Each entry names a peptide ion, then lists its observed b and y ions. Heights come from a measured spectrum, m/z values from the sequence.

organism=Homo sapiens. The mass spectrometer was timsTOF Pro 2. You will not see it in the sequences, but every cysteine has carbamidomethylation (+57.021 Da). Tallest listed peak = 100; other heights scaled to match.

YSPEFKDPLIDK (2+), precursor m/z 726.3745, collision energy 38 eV
262.140	59	y(2)+
375.224	57	y(3)+
477.198	100	b(4)+
585.361	47	y(5)+
624.266	33	b(5)+
700.388	6	y(6)+
828.483	43	y(7)+
867.388	33	b(7)+
975.551	43	y(8)+
1077.525	35	b(9)+
1201.646	64	y(10)+
1305.636	31	b(11)+

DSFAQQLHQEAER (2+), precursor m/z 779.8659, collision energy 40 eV
304.162	96	y(2)+
350.135	100	b(3)+
375.199	58	y(3)+
421.172	57	b(4)+
504.241	70	y(4)+
549.230	25	b(5)+
632.300	81	y(5)+
677.289	39	b(6)+
769.359	58	y(6)+
882.443	58	y(7)+
927.432	40	b(8)+
1010.501	38	y(8)+
1055.490	71	b(9)+
1138.560	20	y(9)+
1209.597	56	y(10)+
1255.570	29	b(11)+
1384.613	26	b(12)+

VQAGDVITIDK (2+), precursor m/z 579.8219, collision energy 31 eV
228.134	49	b(2)+
262.140	32	y(2)+
299.171	43	b(3)+
375.224	42	y(3)+
471.220	84	b(5)+
476.271	59	y(4)+
589.356	100	y(5)+
688.424	34	y(6)+
803.451	61	y(7)+
860.472	87	y(8)+
931.509	83	y(9)+
1059.568	72	y(10)+

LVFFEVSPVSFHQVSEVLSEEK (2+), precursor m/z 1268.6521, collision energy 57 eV
492.230	96	y(4)+
605.314	76	y(5)+
636.339	53	b(5)+
704.383	64	y(6)+
735.408	72	b(6)+
822.440	47	b(7)+
833.425	100	y(7)+
920.457	55	y(8)+
1105.593	45	b(10)+
1147.584	17	y(10)+
1518.743	63	y(13)+